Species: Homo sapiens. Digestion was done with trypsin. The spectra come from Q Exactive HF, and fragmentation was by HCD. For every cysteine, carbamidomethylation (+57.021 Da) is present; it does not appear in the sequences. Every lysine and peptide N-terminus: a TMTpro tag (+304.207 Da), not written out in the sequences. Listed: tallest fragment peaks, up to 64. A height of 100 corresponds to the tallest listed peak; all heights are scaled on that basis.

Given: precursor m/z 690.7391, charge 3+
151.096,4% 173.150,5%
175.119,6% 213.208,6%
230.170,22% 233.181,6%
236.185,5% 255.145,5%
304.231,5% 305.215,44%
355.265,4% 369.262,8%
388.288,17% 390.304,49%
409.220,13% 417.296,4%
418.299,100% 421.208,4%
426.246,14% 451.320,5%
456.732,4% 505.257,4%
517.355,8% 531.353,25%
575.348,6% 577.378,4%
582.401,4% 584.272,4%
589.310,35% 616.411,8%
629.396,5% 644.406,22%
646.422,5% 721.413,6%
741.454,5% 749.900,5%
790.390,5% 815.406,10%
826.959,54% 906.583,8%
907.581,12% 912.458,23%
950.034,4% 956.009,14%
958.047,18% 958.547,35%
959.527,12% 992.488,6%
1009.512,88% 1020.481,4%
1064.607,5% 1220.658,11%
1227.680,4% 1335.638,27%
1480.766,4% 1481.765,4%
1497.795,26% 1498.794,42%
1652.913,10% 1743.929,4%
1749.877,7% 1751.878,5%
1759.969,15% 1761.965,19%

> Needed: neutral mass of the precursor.
Taking the proton mass 1.00728 off the m/z and then multiplying by 3 gives 2069.195 Da.

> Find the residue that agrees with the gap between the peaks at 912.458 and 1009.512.
Peak-to-peak difference 97.054; matches proline (P), residue mass 97.053.

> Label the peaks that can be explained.
175.119 is y1 | 426.246 is y4 | 589.310 is y5 | 815.406 is y7 | 912.458 is y8 | 456.732 is y8^2+ | 1009.512 is y9 | 505.257 is y9^2+ | 721.413 is y10^2+ | 1652.913 is y12 | 826.959 is y12^2+ | 418.299 is b1 | 629.396 is b3 | 531.353 is b4^2+ | 741.454 is b8^2+ | 255.145 is y2-NH3 | 409.220 is y4-NH3 | 992.488 is y9-NH3 | 390.304 is a1 | 421.208 is PPPE internal | 584.272 is PPPEY internal | 644.406 is PNK internal | 305.215 is tag ion

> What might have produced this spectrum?
IPNKPPPEYPGPR, probability 0.99